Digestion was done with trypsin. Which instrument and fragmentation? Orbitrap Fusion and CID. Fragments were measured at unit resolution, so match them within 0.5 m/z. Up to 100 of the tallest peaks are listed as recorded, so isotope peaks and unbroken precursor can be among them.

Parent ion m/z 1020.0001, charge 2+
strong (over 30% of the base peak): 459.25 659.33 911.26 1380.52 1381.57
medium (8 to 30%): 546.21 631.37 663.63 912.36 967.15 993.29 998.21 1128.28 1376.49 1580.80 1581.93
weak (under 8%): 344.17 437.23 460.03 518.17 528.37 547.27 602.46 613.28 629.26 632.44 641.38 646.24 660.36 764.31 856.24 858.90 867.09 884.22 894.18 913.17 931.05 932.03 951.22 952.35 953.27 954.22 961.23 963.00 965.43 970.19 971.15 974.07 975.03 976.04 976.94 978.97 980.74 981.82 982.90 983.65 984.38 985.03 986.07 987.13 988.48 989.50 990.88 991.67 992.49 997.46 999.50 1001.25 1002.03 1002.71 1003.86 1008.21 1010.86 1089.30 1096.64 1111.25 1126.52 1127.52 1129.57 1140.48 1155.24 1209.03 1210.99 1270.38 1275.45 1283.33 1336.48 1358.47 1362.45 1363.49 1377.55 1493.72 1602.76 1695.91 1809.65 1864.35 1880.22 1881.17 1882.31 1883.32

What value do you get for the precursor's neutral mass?
Computed: 2037.986 Da. Method: (m/z − 1.00728) × 2.

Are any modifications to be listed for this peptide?
Yes, the peptide has a TMT 6/10/11-plex tag on the N-terminus.

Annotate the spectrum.
437.23 (y3 +VYR), 764.31 (y6 +TPE), 911.26 (y7 +F), 1380.52 (y11), 1493.72 (y12 +I), 1580.80 (y13 +S), 344.17 (b1 +[TMT6plex]-N), 459.25 (b2 +D), 546.21 (b3 +S), 659.33 (b4 +I), 1128.28 (b8), 1275.45 (b9 +F), 1376.49 (b10 +T), 1602.76 (b12 +PE), 646.24 (y5-NH3), 1363.49 (y11-NH3), 641.38 (b4-H2O), 1358.47 (b10-H2O), 518.17 (a3), 631.37 (a4), 547.27 (b3 isotope), 660.36 (b4 isotope), 912.36 (y7 isotope), 1377.55 (b10 isotope), 1381.57 (y11 isotope), 1581.93 (y13 isotope)

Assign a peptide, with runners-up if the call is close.
#1 [TMT6plex]-NDSIPQEDFTPEVYR: almost certain

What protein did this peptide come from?
1-phosphatidylinositol 4,5-bisphosphate phosphodiesterase beta-1 (PLCB1, Q9NQ66), residues 199 to 213.